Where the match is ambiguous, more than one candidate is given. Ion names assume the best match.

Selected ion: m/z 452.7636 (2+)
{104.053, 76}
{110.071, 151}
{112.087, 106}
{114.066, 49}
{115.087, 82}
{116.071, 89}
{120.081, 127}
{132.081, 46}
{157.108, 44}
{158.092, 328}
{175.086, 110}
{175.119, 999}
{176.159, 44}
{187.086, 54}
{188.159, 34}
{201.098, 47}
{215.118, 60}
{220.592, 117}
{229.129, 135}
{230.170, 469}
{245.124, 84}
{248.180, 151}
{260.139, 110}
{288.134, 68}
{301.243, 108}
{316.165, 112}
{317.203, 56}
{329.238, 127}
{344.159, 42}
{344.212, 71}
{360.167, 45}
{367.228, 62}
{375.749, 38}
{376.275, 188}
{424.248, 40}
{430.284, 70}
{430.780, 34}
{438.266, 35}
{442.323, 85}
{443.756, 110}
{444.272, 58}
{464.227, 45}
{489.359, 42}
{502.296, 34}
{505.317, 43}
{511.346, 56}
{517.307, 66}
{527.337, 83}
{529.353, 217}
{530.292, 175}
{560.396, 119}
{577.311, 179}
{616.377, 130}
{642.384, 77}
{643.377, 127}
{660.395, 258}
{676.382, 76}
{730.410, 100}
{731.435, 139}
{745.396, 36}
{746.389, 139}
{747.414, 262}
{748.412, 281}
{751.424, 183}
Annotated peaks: 175.119 y1+ | 660.395 y6+ | 245.124 b2+ | 316.165 b3+ | 530.292 b5+ | 643.377 b6+ | 730.410 b7+ | 157.108 y1-H2O+ | 158.092 y1-NH3+ | 642.384 y6-H2O+ | 502.296 a5+ | 443.756 prec-H2O++ | 112.087 imm R-NH3 | 120.081 imm F
Candidate peptides: {"FPATIISR": "medium"}
Measured neutral mass: 903.513 Da

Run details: Taxonomy: Oceanidesulfovibrio marinus. Experimental condition: run type: fraction series; strain: CS1; material: cells. Proteins were digested with trypsin. These are HCD spectra acquired on Q Exactive Plus.